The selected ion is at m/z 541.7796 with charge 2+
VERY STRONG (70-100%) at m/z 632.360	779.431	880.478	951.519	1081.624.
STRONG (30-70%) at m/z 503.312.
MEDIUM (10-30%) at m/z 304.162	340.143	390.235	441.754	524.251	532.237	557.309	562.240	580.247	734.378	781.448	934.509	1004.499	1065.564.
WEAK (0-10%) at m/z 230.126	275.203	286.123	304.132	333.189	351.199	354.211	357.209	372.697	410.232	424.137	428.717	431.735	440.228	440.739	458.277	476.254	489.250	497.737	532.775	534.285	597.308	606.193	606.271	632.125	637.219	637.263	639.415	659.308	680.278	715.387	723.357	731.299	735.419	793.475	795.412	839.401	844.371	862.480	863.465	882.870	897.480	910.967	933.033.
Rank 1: MATFEIDKK (0.99)
Molecular formula: C48H79N11O15S
Mass error: -2.9 ppm
Explained intensity: 51%
Protein: Insulin-degrading enzyme (Ide, Q9JHR7)
Residues: 649-657
Organism: Mus musculus
Order not fixed by the main ion series: none
Ion assignments: 275.203 y2 | 390.235 y3 | 503.312 y4 | 632.360 y5 | 779.431 y6 | 880.478 y7 | 440.739 y7²⁺ | 951.519 y8 | 476.254 y8²⁺ | 304.132 b3 | 580.247 b5 | 862.480 y7-H2O | 863.465 y7-NH3 | 431.735 y7-H2O²⁺ | 286.123 b3-H2O | 562.240 b5-H2O | 532.775 p-H2O²⁺

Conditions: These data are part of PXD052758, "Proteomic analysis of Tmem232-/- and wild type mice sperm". The sample comes from Mus musculus. Experimental condition: material: sperm from caudal epididymis; time: 8 weeks old; multiplexed genotypes: Tmem232 knockout and wild type. The peptides come from proteins digested with trypsin. MS/MS acquired on timsTOF Pro. These are deconvoluted peaks, so an ion of higher charge, the precursor included, can appear at its 1+ m/z.